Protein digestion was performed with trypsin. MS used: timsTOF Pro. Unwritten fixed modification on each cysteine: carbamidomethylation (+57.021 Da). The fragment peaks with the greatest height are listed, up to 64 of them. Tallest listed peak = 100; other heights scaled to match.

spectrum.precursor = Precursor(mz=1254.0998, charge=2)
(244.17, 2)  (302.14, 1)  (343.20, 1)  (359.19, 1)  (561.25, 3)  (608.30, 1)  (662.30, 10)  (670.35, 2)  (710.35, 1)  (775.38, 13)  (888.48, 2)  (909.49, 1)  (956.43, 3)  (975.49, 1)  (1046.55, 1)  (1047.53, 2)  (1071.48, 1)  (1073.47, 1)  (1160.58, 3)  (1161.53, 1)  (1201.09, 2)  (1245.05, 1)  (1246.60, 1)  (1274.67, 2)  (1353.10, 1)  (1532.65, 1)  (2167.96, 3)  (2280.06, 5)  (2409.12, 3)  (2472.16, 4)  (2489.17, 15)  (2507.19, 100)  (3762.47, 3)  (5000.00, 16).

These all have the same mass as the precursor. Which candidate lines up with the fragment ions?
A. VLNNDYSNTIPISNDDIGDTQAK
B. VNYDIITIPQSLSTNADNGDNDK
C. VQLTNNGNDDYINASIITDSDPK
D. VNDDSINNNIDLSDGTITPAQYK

Option C. b and y ions matched to peaks: 0 for A, 0 for B, 13 for C and 0 for D.

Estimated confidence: very high, 99%
Peaks accounted for: 2507.19 -> parent, 775.38 -> y7, 662.30 -> y6, 2280.06 -> y21, 1160.58 -> y11, 561.25 -> y5, 956.43 -> b9, 670.35 -> b6, 888.48 -> y8, 244.17 -> y2, 1071.48 -> b10, 975.49 -> y9, 1046.55 -> y10, 710.35 -> b7-NH3, 359.19 -> y3